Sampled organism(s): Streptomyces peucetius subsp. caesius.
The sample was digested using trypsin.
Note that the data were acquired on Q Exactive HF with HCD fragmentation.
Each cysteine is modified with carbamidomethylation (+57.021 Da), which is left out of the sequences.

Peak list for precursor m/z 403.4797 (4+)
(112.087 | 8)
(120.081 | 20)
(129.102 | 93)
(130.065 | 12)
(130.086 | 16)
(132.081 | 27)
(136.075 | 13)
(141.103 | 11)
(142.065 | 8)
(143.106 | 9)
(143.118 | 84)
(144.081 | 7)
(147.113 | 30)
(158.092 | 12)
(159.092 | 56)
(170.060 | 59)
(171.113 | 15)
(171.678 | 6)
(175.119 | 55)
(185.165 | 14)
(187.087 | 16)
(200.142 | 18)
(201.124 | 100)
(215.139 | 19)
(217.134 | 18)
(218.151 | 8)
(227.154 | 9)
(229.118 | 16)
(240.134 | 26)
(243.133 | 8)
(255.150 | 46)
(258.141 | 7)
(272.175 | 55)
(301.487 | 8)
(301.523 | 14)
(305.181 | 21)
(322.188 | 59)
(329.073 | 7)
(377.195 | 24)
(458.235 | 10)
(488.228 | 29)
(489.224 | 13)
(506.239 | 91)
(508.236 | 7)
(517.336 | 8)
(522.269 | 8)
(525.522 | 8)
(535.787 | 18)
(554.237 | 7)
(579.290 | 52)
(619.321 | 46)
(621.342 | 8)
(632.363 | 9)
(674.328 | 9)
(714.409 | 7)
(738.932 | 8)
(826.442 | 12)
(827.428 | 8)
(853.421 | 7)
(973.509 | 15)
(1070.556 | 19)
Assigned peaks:
mz,ion
120.081,F immonium
129.102,y(1)-H2O
130.086,y(1)-NH3
143.118,a(2)
147.113,y(1)
171.113,b(2)
201.124,y(2)-NH3
218.151,y(2)
305.181,y(3)
517.336,y(5)
535.787,y(10)²⁺
554.237,int PFGHD
632.363,y(6)
826.442,y(8)
973.509,y(9)
1070.556,y(10)
Peptide candidates:
  AVIEKPFGHDLVSAK | confident
Mods: none
Monoisotopic mass: 1609.8828 Da
Precursor error: +4.3 ppm
Precursor neutral mass: 1609.890 Da
Residues whose order the peaks leave open: A1-V2, I3-K5, G8-H9, L11-V12